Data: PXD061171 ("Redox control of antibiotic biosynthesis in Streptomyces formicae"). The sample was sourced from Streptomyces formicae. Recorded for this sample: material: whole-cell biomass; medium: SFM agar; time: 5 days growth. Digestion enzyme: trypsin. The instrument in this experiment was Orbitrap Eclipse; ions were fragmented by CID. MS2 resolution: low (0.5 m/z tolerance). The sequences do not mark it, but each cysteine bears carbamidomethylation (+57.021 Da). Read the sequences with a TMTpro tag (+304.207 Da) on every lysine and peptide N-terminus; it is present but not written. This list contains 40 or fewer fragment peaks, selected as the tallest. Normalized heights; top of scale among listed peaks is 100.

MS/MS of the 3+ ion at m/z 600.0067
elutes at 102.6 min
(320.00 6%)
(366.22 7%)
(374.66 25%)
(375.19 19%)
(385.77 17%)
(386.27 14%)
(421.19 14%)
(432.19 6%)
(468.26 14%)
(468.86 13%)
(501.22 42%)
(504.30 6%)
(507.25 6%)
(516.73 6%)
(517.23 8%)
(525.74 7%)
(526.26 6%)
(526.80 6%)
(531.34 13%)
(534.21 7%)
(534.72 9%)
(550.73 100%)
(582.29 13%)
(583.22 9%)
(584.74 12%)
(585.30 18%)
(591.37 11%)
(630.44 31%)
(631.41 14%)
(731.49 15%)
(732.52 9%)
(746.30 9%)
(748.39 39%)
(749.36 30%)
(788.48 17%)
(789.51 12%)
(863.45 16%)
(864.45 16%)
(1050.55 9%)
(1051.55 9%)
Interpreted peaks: 748.39 y6 | 630.44 b3 | 374.66 y6(2+) | 788.48 b5 | 863.45 y7 | 731.49 b4 | 468.26 b6(2+) | 631.41 b3 13C | 531.34 b2 | 584.74 y10(2+) | 1050.55 b7 | 534.72 y9(2+) | 732.52 b4 13C | 516.73 b7-18(2+) | 504.30 y4 | 432.19 y7(2+)
Plausible peptides: {"ILVTGFDPFTLDR": 0.99}
Elemental formula: C78[13C]7H133N17[15N]2O23 | Bonds covered: 7 of 12 | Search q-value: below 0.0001 | From protein: Putative secreted protein (KY5_2480, A0A291Q7H2)